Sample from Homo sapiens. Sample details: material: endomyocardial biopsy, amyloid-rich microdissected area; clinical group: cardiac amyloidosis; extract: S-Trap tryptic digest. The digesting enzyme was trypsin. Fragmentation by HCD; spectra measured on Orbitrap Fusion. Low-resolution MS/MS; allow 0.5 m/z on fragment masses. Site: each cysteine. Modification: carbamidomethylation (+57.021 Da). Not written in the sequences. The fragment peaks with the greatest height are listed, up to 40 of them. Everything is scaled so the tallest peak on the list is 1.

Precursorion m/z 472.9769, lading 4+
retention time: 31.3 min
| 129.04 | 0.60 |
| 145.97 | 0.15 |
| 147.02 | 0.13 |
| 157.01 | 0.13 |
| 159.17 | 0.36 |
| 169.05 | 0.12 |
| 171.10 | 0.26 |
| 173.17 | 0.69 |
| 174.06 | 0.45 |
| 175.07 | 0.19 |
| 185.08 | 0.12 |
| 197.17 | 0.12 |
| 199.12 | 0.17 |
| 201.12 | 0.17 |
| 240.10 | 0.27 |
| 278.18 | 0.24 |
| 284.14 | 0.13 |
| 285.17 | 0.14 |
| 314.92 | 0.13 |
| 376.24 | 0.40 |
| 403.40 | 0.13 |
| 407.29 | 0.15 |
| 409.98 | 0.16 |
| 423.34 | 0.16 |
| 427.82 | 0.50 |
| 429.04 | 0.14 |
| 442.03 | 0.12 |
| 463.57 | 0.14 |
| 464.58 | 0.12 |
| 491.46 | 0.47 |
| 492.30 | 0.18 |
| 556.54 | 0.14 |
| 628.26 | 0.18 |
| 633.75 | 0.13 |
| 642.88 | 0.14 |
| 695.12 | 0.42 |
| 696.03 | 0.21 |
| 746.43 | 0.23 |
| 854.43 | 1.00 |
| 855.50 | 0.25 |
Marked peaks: y4 376.24; y5 +D 491.46; y6 +H 628.26; y6^2+ 314.92; y8 +PE 854.43; y8^2+ 427.82; y10^2+ +EK 556.54; y12^2+ +SW[Trp->Kynurenin] 695.12; b2-17 185.08; b3-17 284.14; y5 isotope 492.30; y8 isotope 855.50
Candidates, best first:
  NSVSLSW[Trp->Kynurenin]EKPEHDGGSR [40%]
Measured neutral mass: 1887.878 Da